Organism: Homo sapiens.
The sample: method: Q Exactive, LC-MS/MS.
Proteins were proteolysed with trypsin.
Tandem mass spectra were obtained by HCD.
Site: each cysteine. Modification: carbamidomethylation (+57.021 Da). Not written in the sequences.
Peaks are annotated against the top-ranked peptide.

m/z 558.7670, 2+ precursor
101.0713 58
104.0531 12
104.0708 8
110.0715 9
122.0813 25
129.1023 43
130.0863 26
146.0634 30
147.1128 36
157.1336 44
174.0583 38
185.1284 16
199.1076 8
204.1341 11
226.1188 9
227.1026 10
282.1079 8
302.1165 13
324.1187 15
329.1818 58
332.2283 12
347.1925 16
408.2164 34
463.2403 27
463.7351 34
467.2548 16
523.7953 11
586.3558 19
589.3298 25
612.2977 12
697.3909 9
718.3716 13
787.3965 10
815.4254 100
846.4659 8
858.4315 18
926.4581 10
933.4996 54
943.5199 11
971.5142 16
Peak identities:
  101.0713 immonium Q
  104.0531 immonium M
  129.1023 y1-H2O
  130.0863 y1-NH3
  146.0634 a1
  147.1128 y1
  174.0583 b1
  199.1076 internal PE-CO
  204.1341 y2
  226.1188 internal QP
  227.1026 internal PE
  302.1165 b2
  329.1818 internal AEK
  332.2283 y3
  408.2164 y8++
  463.2403 y9-H2O++
  463.7351 y9-NH3++
  589.3298 y6
  612.2977 internal PEGAEK
  718.3716 y7
  815.4254 y8
  926.4581 y9-NH3
Suggested sequence: (+42.01)-MQPEGAEKGK (0.90)
Mods: acetylation on the N-terminus
Mass error: -7.8 ppm
Share of listed intensity explained: 66%
Backbone bonds with an ion: 7 of 9
Source protein: Aquaporin-9 (AQP9, O43315)
Organism: Homo sapiens
Residues the ladder does not order: G5-E7